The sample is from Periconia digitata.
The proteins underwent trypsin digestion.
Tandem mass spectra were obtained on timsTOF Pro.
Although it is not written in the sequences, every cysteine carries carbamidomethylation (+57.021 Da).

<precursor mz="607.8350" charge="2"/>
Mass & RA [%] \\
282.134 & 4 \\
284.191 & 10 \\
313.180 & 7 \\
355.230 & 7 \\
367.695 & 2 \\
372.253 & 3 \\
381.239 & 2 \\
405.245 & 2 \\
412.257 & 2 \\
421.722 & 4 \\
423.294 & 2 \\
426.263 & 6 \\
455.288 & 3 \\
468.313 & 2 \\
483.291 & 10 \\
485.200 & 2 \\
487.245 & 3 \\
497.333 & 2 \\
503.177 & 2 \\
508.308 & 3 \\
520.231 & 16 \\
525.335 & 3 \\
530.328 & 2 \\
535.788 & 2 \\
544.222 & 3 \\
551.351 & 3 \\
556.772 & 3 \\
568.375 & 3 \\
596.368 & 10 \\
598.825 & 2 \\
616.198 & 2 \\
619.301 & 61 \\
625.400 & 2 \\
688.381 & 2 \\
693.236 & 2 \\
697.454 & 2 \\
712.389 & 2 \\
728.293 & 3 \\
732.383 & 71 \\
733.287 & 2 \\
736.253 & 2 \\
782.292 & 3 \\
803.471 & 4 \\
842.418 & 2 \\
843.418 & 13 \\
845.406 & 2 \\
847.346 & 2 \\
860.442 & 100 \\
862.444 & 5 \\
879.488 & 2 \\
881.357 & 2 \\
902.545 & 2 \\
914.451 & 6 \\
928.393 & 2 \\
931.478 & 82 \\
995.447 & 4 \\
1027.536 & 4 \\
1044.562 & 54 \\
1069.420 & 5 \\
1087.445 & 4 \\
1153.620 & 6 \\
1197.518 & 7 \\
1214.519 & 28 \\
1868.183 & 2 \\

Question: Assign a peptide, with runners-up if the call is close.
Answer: AVLAQIVETDR
ID confidence: 99%

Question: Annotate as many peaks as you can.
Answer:
520.231  y4
619.301  y5
732.383  y6
860.442  y7
931.478  y8
1044.562  y9
355.230  b4
483.291  b5
596.368  b6
843.418  y7-NH3
421.722  y7-H2O 2+
914.451  y8-NH3
1027.536  y9-NH3
568.375  a6
598.825  parent-H2O 2+

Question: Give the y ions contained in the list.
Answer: y4, y5, y6, y7, y8 and y9.